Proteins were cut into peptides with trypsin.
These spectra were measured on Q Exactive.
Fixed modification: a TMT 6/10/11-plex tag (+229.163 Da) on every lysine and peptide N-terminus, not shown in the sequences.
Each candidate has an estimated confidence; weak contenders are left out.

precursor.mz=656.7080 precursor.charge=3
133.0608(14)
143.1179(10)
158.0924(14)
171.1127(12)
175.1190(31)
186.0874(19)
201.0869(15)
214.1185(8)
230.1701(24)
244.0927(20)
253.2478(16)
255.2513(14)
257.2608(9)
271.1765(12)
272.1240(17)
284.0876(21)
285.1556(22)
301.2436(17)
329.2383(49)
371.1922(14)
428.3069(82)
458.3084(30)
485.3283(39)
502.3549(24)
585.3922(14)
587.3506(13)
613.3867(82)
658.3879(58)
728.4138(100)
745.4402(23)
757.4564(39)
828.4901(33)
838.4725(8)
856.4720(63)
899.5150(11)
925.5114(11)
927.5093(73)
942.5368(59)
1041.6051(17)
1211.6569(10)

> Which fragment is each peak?
y1 (175.1190), y4 (458.3084), y5 (587.3506), y6 (658.3879), y7 (757.4564), y8 (828.4901), y9 (942.5368), y10 (1041.6051), b1 (329.2383), b2 (428.3069), b3 (485.3283), b4 (613.3867), b5 (728.4138), b6 (856.4720), b7 (927.5093), b10 (1211.6569), y1-NH3 (158.0924), y2-NH3 (271.1765), y9-NH3 (925.5114), a1 (301.2436), a4 (585.3922), a7 (899.5150), int. AV-CO (143.1179), int. AV (171.1127), int. GQ (186.0874), int. AE (201.0869), int. VN (214.1185), int. QD (244.0927), int. AEA (272.1240), int. VGQ (285.1556), int. AVAE (371.1922), intact tag (230.1701)

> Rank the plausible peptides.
{"VVGQDQAVNAVAEAVLR": "99%"}

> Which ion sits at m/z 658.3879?
The ion observed at m/z 658.3879 is y6. It represents the last 6 residues (AEAVLR), charge 1+.